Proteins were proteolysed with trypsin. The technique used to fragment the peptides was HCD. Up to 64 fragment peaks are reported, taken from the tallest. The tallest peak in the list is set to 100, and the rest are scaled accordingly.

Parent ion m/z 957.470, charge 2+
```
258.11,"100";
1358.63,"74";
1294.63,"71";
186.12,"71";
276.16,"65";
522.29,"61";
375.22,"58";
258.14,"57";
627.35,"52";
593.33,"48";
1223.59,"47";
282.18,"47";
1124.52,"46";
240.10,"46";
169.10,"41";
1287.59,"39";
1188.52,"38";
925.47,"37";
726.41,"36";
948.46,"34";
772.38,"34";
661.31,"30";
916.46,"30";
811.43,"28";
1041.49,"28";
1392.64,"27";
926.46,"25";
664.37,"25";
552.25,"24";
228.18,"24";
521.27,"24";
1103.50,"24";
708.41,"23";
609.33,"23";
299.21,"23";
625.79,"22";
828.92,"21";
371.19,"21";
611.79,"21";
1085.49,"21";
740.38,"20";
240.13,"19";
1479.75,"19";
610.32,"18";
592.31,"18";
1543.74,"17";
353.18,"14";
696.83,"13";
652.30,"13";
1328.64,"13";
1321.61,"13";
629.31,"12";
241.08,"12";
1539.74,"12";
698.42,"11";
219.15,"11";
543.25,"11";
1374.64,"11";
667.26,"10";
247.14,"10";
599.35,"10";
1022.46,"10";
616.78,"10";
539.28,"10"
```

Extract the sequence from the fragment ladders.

The precursor appears at m/z 957.470 with charge 2+; its neutral mass is 1912.925 Da.

From a start of water plus a proton (19.018), the y ions read from the C-terminal end:
y2 276.16: +257.14 = a mass that would fit E + K, or R + T
y3 375.22: +99.06 = V
y4 522.29: +147.07 = F
y5 593.33: +71.04 = A
y6 664.37: +71.04 = A
y7 811.43: +147.06 = F
y8 926.46: +115.03 = D
y9 1041.49: +115.03 = D
y10 1188.52: +147.03 = M(+15.99)
y11 1287.59: +99.07 = V
y12 1358.63: +71.04 = A
y13 1543.74: +185.11 = K(+57.02)
Going from the last y ion to the whole peptide (MH+): 370.19 = an unread stretch

b series, read from the N-terminus, starting from a proton (1.007):
b2 258.11: +257.10 = a mass that would fit A + W, or C(+57.02) + P, or E + Q
b3 371.19: +113.08 = L/I
b5 627.35: +256.16 = a mass that would fit K + Q
b6 726.41: +99.06 = V
b? 1103.50: +377.09 = an unread stretch
b? 1321.61: +218.11 = a mass that would fit A + F
b? 1392.64: +71.03 = A

Sequence with mass gaps: <gap 257.10>LK[Carbamidomethyl]AVM[Oxidation]DDFAAFV<gap 257.14>. L stands for leucine or isoleucine, which have the same mass.

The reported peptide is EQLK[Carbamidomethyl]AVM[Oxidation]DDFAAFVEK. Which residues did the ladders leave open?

The gap of 257.10 is EQ, calculated 257.101.
The gap of 257.14 is EK, calculated 257.138.
Calculated mass 1912.924 Da; observed 1912.925 Da.

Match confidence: probable
Ion assignments: 276.16 = y2 | 375.22 = y3 | 522.29 = y4 | 593.33 = y5 | 664.37 = y6 | 811.43 = y7 | 926.46 = y8 | 1041.49 = y9 | 1188.52 = y10 | 1287.59 = y11 | 1358.63 = y12 | 1543.74 = y13 | 772.38 = y13 2+ | 828.92 = y14 2+ | 258.11 = b2 | 371.19 = b3 | 627.35 = b5 | 726.41 = b6 | 1103.50 = b9 | 552.25 = b9 2+ | 625.79 = b10 2+ | 1321.61 = b11 | 661.31 = b11 2+ | 1392.64 = b12 | 696.83 = b12 2+ | 258.14 = y2-H2O | 1124.52 = y10-CH4SO | 1223.59 = y11-CH4SO | 1294.63 = y12-CH4SO | 1479.75 = y13-CH4SO | 740.38 = y13-CH4SO 2+ | 240.10 = b2-H2O | 241.08 = b2-NH3 | 353.18 = b3-H2O | 539.28 = b4-NH3 | 609.33 = b5-H2O | 610.32 = b5-NH3 | 708.41 = b6-H2O | 1085.49 = b9-H2O | 543.25 = b9-H2O 2+ | 616.78 = b10-H2O 2+ | 652.30 = b11-H2O 2+ | 1328.64 = b12-CH4SO | 1374.64 = b12-H2O | 599.35 = a5 | 698.42 = a6 | 925.47 = precursor-CH4SO 2+ | 948.46 = precursor-H2O 2+ | 219.15 = internal FV-CO | 247.14 = internal FV | 299.21 = internal LK[Carbamidomethyl]